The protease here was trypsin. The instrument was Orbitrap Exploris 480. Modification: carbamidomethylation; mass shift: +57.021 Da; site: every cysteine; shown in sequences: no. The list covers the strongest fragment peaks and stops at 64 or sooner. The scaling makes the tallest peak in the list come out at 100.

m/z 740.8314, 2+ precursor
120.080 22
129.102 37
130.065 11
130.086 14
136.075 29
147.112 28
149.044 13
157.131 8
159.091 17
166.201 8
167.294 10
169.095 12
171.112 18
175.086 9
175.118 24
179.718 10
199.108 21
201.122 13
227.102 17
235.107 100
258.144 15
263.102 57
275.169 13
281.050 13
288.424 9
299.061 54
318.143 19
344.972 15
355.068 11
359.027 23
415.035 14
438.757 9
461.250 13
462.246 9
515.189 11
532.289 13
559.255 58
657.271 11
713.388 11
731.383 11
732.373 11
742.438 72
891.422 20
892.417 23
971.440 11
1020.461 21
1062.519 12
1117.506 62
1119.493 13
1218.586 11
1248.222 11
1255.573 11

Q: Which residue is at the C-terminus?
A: Lysine, symbol K.

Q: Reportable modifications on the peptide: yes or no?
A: No.

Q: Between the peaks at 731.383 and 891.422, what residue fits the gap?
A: Subtraction gives 160.039, which matches the residue mass of cysteine (C) with carbamidomethylation (160.031).

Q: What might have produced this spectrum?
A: {"DFTPECQAAWQK": 0.99}

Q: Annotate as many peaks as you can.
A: F immonium at 120.080; y1-H2O at 129.102; y1-NH3 at 130.086; y1 at 147.112; W immonium at 159.091; internal-TP-CO at 171.112; internal-TP at 199.108; internal-PE at 227.102; a2 at 235.107; y2-NH3 at 258.144; b2 at 263.102; y2 at 275.169; y3 at 461.250; internal-PECQ at 515.189; y4 at 532.289; y9^2 at 559.255; y6 at 731.383; y7 at 891.422; y8 at 1020.461; y9 at 1117.506